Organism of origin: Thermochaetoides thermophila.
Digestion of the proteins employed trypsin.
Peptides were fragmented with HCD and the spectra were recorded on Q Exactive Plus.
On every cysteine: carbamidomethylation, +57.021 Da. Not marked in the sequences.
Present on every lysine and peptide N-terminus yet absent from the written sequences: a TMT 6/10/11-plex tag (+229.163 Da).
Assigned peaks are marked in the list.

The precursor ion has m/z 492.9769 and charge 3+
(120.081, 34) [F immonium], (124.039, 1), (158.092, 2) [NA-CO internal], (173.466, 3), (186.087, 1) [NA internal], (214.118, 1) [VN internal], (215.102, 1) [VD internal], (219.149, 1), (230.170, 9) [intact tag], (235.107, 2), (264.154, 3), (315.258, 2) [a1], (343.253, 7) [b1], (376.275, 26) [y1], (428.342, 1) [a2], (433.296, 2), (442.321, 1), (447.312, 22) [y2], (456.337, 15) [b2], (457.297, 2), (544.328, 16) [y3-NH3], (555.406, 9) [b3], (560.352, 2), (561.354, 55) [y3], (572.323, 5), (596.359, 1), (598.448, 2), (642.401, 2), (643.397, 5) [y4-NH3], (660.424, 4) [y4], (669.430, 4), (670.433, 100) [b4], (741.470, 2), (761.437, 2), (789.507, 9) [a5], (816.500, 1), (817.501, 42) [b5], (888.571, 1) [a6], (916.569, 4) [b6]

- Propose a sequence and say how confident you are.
  * LLVDFVNAK (prob. 99%)